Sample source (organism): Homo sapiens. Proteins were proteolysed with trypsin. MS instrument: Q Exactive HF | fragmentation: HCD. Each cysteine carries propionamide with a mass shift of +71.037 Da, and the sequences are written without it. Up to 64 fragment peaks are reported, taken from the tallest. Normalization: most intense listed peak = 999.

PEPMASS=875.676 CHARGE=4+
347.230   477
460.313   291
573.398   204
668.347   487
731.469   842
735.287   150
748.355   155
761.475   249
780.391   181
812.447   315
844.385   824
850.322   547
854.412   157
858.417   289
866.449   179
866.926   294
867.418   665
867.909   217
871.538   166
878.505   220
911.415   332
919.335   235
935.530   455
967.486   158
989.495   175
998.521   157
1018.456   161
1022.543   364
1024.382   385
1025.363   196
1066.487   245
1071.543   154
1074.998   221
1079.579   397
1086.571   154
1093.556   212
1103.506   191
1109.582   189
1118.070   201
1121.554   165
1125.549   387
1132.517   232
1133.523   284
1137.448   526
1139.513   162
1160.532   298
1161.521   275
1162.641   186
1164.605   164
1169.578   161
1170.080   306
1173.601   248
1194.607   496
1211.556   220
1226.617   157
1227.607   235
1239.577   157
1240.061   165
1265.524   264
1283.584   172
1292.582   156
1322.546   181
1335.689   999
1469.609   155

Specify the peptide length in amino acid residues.
The peptide has 33 residues.

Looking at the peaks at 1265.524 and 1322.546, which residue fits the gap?
A difference of 57.022 is observed; it matches glycine (G), residue mass 57.021.

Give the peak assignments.
347.230 [y3] | 460.313 [y4] | 573.398 [y5] | 731.469 [y7] | 735.287 [b6] | 850.322 [b7] | 878.505 [y8] | 935.530 [y9] | 1018.456 [b17++] | 1022.543 [y10] | 1024.382 [b8] | 1066.487 [b18-NH3++] | 1074.998 [b18++] | 1079.579 [y11] | 1103.506 [b19++] | 1109.582 [y23-NH3++] | 1118.070 [y23++] | 1137.448 [b9] | 1160.532 [b21++] | 1173.601 [y24-NH3++] | 1239.577 [b23++] | 1265.524 [b10] | 1322.546 [b11] | 1469.609 [b12]

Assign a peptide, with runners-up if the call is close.
KESESCDCLQGFQLTHSLGGGTGSGM[Oxidation]GTLLISK
Conf.: 99%
Close rivals: none in contention

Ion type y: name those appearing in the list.
y3, y4, y5, y7, y8, y9, y10, y11 and y23.

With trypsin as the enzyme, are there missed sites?
1 left uncut: after K1.

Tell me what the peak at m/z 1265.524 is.
The peak at m/z 1265.524 comes from b10, that is, the first 10 residues (KESESCDCLQ), charge 1+.